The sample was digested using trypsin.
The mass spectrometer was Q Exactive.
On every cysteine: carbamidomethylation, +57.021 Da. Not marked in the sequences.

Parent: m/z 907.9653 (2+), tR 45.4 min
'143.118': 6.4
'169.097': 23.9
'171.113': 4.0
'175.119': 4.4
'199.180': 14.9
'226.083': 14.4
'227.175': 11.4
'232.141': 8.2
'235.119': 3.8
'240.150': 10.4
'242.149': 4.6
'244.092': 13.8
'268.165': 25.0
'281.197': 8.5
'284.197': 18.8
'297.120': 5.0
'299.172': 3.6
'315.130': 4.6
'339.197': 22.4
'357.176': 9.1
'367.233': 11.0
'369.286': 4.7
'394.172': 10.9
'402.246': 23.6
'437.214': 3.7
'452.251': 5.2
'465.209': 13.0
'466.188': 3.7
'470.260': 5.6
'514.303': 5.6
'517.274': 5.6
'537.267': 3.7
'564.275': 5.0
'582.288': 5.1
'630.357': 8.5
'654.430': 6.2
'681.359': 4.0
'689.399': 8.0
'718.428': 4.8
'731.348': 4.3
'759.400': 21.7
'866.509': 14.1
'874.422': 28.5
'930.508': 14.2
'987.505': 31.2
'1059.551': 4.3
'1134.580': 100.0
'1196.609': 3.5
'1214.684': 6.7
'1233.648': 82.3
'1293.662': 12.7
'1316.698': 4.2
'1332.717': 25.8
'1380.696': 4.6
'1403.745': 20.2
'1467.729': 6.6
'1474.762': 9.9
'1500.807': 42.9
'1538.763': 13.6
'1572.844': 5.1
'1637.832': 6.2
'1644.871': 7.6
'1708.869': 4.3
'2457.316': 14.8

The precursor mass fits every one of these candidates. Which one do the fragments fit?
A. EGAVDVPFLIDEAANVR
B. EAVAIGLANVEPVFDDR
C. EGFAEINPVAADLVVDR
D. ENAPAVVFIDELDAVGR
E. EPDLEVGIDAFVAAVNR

D: ENAPAVVFIDELDAVGR.

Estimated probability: 0.99
Fragment ions: 175.119 y1 | 232.141 y2 | 402.246 y4 | 517.274 y5 | 630.357 y6 | 759.400 y7 | 874.422 y8 | 987.505 y9 | 1134.580 y10 | 1233.648 y11 | 1332.717 y12 | 1403.745 y13 | 1500.807 y14 | 244.092 b2 | 315.130 b3 | 582.288 b6 | 681.359 b7 | 226.083 b2-H2O | 297.120 b3-H2O | 394.172 b4-H2O | 465.209 b5-H2O | 564.275 b6-H2O | 143.118 int AV-CO | 169.097 int AP | 171.113 int AV | 268.165 int PAV | 367.233 int PAVV | 514.303 int PAVVF
Probably mixed in: LLGLQSSSLLAVASSPHEPDILM[Oxidation]LGR, 3+, precursor 907.49. Ions: 227.175 b2 | 284.197 b3 | 718.428 y6 | 930.508 y8 | 1059.551 y9 | 1196.609 y10 | 1293.662 y11 | 1380.696 y12 | 1467.729 y13 | 1538.763 y14 | 1637.832 y15 | 1708.869 y16